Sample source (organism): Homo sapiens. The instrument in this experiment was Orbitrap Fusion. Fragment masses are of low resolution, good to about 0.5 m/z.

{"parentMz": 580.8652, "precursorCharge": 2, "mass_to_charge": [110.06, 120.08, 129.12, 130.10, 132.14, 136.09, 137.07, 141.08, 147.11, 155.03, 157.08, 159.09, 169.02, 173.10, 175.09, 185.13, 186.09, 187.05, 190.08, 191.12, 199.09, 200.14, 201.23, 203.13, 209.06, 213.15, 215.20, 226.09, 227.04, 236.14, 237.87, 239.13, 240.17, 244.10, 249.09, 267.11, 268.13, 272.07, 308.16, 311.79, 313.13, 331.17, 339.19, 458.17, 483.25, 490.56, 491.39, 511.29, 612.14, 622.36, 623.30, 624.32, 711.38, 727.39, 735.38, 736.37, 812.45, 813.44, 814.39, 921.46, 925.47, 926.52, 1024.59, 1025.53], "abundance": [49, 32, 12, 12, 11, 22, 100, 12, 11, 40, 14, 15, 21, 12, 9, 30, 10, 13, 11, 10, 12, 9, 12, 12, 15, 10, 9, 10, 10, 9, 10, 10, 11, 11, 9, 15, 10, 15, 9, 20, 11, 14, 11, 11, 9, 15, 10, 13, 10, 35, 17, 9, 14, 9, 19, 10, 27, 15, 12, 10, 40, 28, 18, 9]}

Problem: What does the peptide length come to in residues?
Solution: Number of residues: 11.

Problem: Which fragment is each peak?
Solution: 137.07 y1-H2O; 155.03 y1; 236.14 b2; 331.17 b3-H2O; 339.19 y3; 511.29 y5; 624.32 y6; 711.38 y7; 812.45 y8; 813.44 y8+i; 925.47 y9; 926.52 y9+i; 1024.59 y10; 1025.53 y10+i

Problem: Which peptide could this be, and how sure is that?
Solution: K[+8.0142]VLTSLGDAIK[+8.0142] (confidence 99%)

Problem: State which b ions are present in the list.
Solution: b2.

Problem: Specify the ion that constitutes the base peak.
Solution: The ion y1-H2O gives the peak at m/z 137.07; it corresponds to the last residue (K), charge 1+ after loss of water.

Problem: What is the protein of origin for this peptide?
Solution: Hemoglobin subunit gamma-2 (HBG2, P69892), residues 67 to 77.

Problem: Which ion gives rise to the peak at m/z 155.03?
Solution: m/z 155.03 is labelled y1, which refers to the last residue (K), charge 1+.